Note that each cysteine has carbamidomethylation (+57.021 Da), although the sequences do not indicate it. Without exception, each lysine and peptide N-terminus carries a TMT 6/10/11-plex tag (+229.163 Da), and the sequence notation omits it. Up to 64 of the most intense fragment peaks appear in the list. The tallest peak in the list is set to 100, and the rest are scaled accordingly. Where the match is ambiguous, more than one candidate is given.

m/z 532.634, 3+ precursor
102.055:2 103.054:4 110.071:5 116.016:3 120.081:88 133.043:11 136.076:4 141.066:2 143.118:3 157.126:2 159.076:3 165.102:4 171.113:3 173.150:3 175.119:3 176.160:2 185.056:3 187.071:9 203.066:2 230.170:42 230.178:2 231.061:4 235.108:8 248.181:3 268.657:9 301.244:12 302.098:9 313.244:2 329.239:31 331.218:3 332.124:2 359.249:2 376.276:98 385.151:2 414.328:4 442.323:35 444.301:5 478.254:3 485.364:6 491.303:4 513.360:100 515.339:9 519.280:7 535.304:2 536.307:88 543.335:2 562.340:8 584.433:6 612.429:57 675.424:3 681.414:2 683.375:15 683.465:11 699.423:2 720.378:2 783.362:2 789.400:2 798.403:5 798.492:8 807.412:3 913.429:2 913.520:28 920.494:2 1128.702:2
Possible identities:
- VIAVADDFCK: near certain
Elemental formula: C66[13C]8H120N14[15N]2O20S
Calculated mass: 1594.8795 Da
Share of listed intensity explained: 86%
Bond coverage: 9 of 9
From protein: Echinoderm microtubule-associated protein-like 4 (EML4, Q9HC35)
Organism: Homo sapiens
Stretches of unproven order: none
Marked peaks: 120.081 -> immonium F; 133.043 -> immonium C(cam); 143.118 -> internal AV-CO; 159.076 -> internal AD-CO; 171.113 -> internal AV; 187.071 -> internal AD; 203.066 -> internal DD-CO; 230.170 -> whole tag; 231.061 -> internal DD; 268.657 -> y(2)²⁺; 301.244 -> a(1); 302.098 -> internal ADD; 329.239 -> b(1); 359.249 -> y(1)-NH3; 376.276 -> y(1); 414.328 -> a(2); 442.323 -> b(2); 485.364 -> a(3); 513.360 -> b(3); 519.280 -> y(2)-NH3; 536.307 -> y(2); 584.433 -> a(4); 612.429 -> b(4); 683.375 -> y(3); 683.465 -> b(5); 798.403 -> y(4); 798.492 -> b(6); 913.429 -> y(5); 913.520 -> b(7)

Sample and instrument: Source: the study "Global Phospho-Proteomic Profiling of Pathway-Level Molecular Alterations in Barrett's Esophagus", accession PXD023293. Taxonomy: Homo sapiens. Recorded for this sample: material: esophageal biopsy; multiplexed: Barrett's esophagus, paired adjacent normal and non-Barrett's control biopsies. Digestion: trypsin. The peptides were measured on Q Exactive HF-X. Fragment peaks have been charge-reduced to 1+ wherever their charge could be determined.